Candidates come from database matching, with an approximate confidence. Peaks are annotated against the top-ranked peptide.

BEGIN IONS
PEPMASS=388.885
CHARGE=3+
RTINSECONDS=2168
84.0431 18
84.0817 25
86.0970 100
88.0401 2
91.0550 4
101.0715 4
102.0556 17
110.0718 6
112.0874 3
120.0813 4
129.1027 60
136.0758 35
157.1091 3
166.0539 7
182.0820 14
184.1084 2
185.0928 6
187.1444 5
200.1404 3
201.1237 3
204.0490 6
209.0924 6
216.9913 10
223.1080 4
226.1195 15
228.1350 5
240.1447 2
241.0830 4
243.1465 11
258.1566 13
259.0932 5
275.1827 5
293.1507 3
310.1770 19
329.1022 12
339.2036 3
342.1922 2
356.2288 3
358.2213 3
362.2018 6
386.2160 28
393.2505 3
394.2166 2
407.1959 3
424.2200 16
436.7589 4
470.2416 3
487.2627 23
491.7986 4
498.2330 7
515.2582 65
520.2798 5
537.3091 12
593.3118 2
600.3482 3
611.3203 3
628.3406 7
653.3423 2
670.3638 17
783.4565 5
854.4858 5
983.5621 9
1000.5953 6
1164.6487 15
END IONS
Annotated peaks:
| m/z | ion |
|---|---|
| 86.10 | imm L/I |
| 515.26 | b4 |
| 136.08 | imm Y |
| 386.22 | b3 |
| 84.08 | imm K-17 |
| 487.26 | a4 |
| 310.18 | y2 |
| 84.04 | imm E-18 |
| 102.06 | imm E |
| 424.22 | y3 |
| 182.08 | y1 |
| 258.16 | b2 |
| 537.31 | y4 |
| 243.15 | internal-NK |
| 983.56 | b8 |
| 628.34 | b5 |
| 498.23 | b4-17 |
| 520.28 | y4-17 |
| 228.14 | internal-IN |
| 101.07 | imm Q |
| 407.20 | y3-17 |
| 293.15 | y2-17 |
| 358.22 | a3 |
| 611.32 | b5-17 |
| 600.35 | a5 |
| 112.09 | imm R-17 |
| 200.14 | internal-IN-28 |
| 356.23 | internal-INK |
| 240.14 | b2-18 |
Sequence: RTQEIINKY (confidence 99%)
Modifications: none
Formula: C51H85N15O16
Calculated mass: 1163.6299 Da
Explained intensity: 65%
Cleavages seen: 7 of 8
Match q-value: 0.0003
Species: Homo sapiens
Stretches of unproven order: R1-T2

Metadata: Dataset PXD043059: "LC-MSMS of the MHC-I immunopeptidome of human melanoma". The material is from Homo sapiens. No enzymatic digestion preceded the measurement of these peptides. Instrument: orbitrap.